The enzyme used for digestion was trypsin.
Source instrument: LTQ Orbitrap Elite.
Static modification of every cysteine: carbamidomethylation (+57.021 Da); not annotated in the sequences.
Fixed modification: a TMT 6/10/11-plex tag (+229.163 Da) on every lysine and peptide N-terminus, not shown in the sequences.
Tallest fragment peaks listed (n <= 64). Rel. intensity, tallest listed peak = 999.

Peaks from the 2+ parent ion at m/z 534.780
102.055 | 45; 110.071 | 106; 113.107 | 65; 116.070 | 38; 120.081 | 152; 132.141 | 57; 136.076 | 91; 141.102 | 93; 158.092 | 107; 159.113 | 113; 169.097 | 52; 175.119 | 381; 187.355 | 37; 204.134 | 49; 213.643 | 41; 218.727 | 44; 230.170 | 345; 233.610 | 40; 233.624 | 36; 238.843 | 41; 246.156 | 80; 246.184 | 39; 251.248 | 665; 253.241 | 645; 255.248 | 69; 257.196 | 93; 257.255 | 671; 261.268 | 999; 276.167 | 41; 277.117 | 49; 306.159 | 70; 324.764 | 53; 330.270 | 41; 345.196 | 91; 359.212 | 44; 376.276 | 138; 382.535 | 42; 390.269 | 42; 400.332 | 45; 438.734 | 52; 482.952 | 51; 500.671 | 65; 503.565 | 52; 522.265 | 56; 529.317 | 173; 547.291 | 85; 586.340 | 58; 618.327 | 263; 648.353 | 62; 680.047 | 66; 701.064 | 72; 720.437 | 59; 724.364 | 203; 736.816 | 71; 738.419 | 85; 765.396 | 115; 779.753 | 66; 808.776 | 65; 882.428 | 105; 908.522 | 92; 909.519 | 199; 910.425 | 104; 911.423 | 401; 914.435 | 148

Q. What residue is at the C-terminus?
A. Arginine, symbol R.

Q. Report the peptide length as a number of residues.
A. Residues: 7.

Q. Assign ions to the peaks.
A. 175.119 -> y1 +R, 522.265 -> y4 +AFE, 724.364 -> y6 +TT, 345.196 -> b1 +D, 547.291 -> b3 +TT, 618.327 -> b4 +A, 765.396 -> b5 +F, 158.092 -> y1-NH3, 102.055 -> Imm-E, 120.081 -> Imm-F, 230.170 -> whole tag

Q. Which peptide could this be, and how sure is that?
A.
1. DTTAFER | fairly high, 90%

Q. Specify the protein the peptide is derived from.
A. 26S proteasome non-ATPase regulatory subunit 8 (MGAL_10B056251, A0A8B6CYZ6), residues 76 to 82.